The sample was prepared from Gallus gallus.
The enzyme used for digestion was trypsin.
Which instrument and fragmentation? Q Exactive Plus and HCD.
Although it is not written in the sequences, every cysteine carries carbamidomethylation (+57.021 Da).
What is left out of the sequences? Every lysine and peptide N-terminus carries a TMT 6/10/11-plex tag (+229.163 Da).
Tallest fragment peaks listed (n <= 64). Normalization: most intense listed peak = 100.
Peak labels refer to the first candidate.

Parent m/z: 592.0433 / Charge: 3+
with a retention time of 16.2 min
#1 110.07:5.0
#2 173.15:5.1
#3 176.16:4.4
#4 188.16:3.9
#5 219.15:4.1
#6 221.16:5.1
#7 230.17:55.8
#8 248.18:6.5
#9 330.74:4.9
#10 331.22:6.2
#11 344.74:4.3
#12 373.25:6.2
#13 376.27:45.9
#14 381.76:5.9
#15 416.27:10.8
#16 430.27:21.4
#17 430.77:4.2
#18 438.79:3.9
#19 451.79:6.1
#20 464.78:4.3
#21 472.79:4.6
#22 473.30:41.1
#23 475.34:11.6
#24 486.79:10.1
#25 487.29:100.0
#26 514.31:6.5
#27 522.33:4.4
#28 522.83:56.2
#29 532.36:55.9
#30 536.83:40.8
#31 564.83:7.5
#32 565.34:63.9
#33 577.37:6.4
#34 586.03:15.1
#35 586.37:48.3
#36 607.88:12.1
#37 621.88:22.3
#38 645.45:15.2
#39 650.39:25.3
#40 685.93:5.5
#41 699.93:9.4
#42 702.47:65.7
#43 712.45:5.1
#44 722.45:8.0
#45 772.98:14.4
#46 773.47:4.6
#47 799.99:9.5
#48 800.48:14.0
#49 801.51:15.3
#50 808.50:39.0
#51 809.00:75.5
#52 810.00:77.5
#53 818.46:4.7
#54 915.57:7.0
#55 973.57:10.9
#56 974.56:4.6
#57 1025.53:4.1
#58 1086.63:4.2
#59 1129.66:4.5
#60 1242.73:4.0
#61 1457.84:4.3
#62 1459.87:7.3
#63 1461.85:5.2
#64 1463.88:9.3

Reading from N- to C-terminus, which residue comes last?
K = lysine.

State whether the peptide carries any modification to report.
No.

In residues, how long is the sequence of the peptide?
Length: 11 residues.

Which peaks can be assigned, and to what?
y1 +K (376.27); y2 +V (475.34); y3 +G (532.36); y4 +L (645.45); y5 +G (702.47); y10^2 (722.45); b1 +T (331.22); b2^2 +K (344.74); b3^2 +G (373.25); b4^2 +N (430.27); b5 +N (973.57); b5^2 (487.29); b6^2 +V (536.83); b7 +G (1129.66); b7^2 (565.34); b8^2 +L (621.88); b9^2 +G (650.39); b10^2 +V (699.93); parent-18^3 (586.03); parent-17^3 (586.37); whole tag (230.17)

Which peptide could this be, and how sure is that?
TKGNNVGLGVK
Certainty: 99%

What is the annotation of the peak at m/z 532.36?
Peak m/z 532.36 -> y3: the last 3 residues (GVK), charge 1+.

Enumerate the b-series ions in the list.
b1, b2, b3, b4, b5, b6, b7, b8, b9 and b10.

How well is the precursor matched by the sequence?
Against the calculated m/z of 592.0433, the error is 0.0 ppm.